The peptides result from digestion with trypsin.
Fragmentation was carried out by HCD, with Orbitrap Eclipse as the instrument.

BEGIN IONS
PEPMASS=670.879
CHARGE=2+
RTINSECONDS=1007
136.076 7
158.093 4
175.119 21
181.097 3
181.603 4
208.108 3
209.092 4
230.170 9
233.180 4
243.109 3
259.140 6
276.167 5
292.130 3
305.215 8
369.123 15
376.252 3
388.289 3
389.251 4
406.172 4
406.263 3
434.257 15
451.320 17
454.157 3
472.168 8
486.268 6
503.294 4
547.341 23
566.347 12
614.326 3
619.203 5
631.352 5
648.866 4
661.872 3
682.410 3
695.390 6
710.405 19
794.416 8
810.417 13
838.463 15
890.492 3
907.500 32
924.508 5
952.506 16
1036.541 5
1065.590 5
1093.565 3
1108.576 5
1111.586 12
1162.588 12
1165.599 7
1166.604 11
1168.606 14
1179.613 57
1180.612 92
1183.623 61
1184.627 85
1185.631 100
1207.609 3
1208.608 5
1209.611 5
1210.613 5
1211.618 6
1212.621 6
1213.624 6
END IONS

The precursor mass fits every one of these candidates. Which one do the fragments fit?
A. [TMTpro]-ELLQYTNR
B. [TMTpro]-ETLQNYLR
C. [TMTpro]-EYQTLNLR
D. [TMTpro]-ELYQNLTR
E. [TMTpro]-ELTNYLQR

Best fit: D
Compare the matched b and y ions: 5 for A, 4 for B, 3 for C, 13 for D and 5 for E.

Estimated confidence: 99%
Marked peaks: 175.119: y1 +R; 276.167: y2 +T; 389.251: y3 +L; 503.294: y4 +N; 631.352: y5 +Q; 794.416: y6 +Y; 907.500: y7 +L; 434.257: b1 +[TMTpro]-E; 547.341: b2 +L; 710.405: b3 +Y; 838.463: b4 +Q; 952.506: b5 +N; 1065.590: b6 +L; 158.093: y1-NH3; 259.140: y2-NH3; 486.268: y4-NH3; 614.326: y5-NH3; 406.263: a1; 682.410: a3; 924.508: a5; 661.872: precursor-H2O(2+); 406.172: int. YQN; 136.076: imm(Y); 305.215: intact tag